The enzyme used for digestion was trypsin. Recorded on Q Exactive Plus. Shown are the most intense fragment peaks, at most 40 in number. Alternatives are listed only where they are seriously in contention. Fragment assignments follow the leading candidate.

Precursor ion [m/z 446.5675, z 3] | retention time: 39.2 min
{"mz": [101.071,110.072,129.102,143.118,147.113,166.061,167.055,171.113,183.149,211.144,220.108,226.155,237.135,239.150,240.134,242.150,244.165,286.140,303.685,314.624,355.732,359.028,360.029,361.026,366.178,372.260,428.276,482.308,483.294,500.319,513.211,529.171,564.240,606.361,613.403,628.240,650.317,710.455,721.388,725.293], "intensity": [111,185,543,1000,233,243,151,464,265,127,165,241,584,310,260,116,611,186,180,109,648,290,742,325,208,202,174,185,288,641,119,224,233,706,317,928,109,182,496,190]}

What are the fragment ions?
628.240 -> b5 | 355.732 -> y6²⁺ | 500.319 -> y4 | 244.165 -> y2 | 237.135 -> b2 | 129.102 -> y1-H2O | 613.403 -> y5 | 483.294 -> y4-NH3 | 183.149 -> internal PL-CO | 226.155 -> y2-H2O | 147.113 -> y1 | 564.240 -> b5-CH4SO | 529.171 -> internal HEM(ox)D | 366.178 -> b3 | 372.260 -> y3 | 725.293 -> b6 | 110.072 -> imm. H | 482.308 -> y4-H2O | 710.455 -> y6 | 211.144 -> internal PL | 513.211 -> b4 | 242.150 -> y4-NH3²⁺ | 101.071 -> imm. Q | 314.624 -> b5²⁺

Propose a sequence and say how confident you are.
{"VHEM(ox)DPLQKPK": "confident"}